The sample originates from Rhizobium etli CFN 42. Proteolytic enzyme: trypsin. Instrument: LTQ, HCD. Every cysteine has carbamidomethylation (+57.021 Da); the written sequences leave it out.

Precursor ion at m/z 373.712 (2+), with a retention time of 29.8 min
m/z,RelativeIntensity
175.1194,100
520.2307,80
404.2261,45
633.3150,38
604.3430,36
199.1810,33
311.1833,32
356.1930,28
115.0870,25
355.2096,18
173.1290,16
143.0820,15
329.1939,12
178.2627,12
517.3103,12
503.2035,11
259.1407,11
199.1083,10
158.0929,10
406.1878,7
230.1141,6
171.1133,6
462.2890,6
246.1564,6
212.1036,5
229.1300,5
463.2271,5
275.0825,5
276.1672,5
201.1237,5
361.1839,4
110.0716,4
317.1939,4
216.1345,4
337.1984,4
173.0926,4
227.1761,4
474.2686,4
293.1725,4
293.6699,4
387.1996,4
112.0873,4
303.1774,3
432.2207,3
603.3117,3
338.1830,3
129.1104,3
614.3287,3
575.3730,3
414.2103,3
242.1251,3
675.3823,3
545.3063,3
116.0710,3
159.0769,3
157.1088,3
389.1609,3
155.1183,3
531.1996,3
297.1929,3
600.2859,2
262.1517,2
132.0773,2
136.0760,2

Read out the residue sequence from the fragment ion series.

Taking the precursor at m/z 373.712 with its charge of 2+, we get a neutral mass of 745.409 Da.

From the C-terminus, the y series, with water plus one proton (19.018) as its origin:
y1 175.1194: +156.1016 = R
y2 246.1564: +71.0370 = A
y3 317.1939: +71.0375 = A
y4 404.2261: +87.0322 = S
y5 517.3103: +113.0842 = L/I
y6 604.3430: +87.0327 = S
y7 675.3823: +71.0393 = A
Last y ion to MH+: 71.03 = A

b series, N-terminal end first, starting from the mass of a proton (1.007):
b2 143.0820: +142.0747 = a gap consistent with A + A
b3 230.1141: +87.0321 = S

For the matched peptide, AASISAAR, the calculated mass is 745.408 Da. Caveat: nothing in these steps tells L from I.

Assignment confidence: secure
Fragment matches: y1 = 175.1194, y2 = 246.1564, y3 = 317.1939, y4 = 404.2261, y5 = 517.3103, y6 = 604.3430, y7 = 675.3823, b2 = 143.0820, b3 = 230.1141, y1-H2O = 157.1088, y1-NH3 = 158.0929, y2-NH3 = 229.1300, y4-NH3 = 387.1996, y6-H2O^2 = 293.6699, b3-H2O = 212.1036, a2 = 115.0870, int AS = 159.0769, int SI-CO = 173.1290, int SI = 201.1237, immonium R-NH3 = 112.0873